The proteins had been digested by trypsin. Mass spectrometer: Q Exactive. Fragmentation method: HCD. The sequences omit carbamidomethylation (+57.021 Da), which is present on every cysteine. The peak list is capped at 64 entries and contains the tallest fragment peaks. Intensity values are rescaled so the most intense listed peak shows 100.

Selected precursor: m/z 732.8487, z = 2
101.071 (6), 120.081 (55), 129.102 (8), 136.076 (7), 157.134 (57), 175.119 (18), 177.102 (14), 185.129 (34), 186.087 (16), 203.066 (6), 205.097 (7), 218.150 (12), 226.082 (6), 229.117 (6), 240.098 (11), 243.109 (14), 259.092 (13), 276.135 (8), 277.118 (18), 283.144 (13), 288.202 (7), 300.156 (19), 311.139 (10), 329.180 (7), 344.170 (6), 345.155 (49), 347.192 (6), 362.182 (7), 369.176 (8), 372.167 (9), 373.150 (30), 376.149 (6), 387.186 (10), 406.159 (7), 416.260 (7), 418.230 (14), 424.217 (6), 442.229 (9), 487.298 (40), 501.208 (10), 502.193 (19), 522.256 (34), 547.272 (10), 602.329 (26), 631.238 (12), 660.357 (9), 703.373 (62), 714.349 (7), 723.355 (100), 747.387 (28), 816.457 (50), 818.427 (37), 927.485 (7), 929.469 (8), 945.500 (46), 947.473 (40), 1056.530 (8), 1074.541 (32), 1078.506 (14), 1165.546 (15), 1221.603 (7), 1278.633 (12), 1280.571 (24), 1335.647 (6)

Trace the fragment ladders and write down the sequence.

The uncharged mass of the precursor at m/z 732.8487 (2+) is 1463.683 Da.

y series | from C-terminus | start H2O + H+ (19.018):
y2 218.150: +199.132 = possibly A + K (order not shown)
y3 347.192: +129.042 = E
y4 418.230: +71.038 = A
y5 547.272: +129.042 = E
y6 660.357: +113.085 = L/I
y7 747.387: +87.030 = S
y8 818.427: +71.040 = A
y9 947.473: +129.046 = a mass that would fit E
y10 1078.506: +131.033 = M
y11 1165.546: +87.040 = S
y12 1280.571: +115.025 = D
Remaining mass between the last y ion and MH+: 184.12 = possibly A + L/I (order not shown)

The b series is read from the N-terminus and starts from a proton (1.007):
b2 185.129: +184.122 = possibly A + L/I (order not shown)
b3 300.156: +115.027 = D
b4 387.186: +87.030 = S

Sequence with mass gaps: (184.122 Da)DSM(129.046 Da)ASLEAE(199.132 Da). L = Leu or Ile.

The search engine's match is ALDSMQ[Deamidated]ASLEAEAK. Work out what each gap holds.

The gap of 184.122 is AL, calculated 184.121.
The gap of 129.046 is Q[Deamidated], calculated 129.043.
The gap of 199.132 is AK, calculated 199.132.
Peptide mass: 1463.681 Da (calculated).

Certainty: near certain
Fragment annotation:
m/z 157.134: a(2)
m/z 947.473: y(9)
m/z 818.427: y(8)
m/z 185.129: b(2)
m/z 747.387: y(7)
m/z 1280.571: y(12)
m/z 300.156: b(3)
m/z 1165.546: y(11)
m/z 418.230: y(4)
m/z 1078.506: y(10)
m/z 218.150: y(2)
m/z 387.186: b(4)
m/z 547.272: y(5)
m/z 660.357: y(6)
m/z 929.469: y(9)-H2O
m/z 369.176: b(4)-H2O
m/z 129.102: y(1)-H2O
m/z 329.180: y(3)-H2O
m/z 347.192: y(3)